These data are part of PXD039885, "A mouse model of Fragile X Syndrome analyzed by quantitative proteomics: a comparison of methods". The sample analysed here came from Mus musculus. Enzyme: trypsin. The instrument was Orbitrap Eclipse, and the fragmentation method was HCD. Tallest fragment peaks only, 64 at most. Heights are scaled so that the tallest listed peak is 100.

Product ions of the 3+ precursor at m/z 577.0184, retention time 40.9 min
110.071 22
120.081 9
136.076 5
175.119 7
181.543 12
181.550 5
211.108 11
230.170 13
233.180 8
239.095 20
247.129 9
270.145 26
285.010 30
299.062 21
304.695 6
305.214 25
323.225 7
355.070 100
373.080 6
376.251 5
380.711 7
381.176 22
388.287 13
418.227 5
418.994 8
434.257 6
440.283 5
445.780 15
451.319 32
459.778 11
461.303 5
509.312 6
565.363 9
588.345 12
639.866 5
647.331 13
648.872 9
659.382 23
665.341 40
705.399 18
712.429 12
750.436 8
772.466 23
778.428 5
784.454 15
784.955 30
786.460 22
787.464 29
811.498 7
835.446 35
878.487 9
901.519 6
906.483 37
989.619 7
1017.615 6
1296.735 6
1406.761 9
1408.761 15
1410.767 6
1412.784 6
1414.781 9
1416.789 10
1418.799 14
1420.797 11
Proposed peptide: (tmtpro)-FRNPVVFNK(tmtpro) - 0.90
Elemental formula: C69[13C]14H131N17[15N]4O18
Monoisotopic mass: 1728.0332 Da
Share of listed intensity explained: 17%
Bond coverage: 5 of 8
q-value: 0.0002
Source protein: EH domain-binding protein 1 (Ehbp1, Q69ZW3)
Residues the ladder does not order: F1-R2, N3-V5
Peak identities:
120.081 → immonium F
304.695 → b2^2
305.214 → whole tag
451.319 → y1
459.778 → b5^2
509.312 → b6^2
565.363 → y2
639.866 → b8^2
705.399 → b3-NH3
712.429 → y3
811.498 → y4
901.519 → b5-NH3
989.619 → a6
1017.615 → b6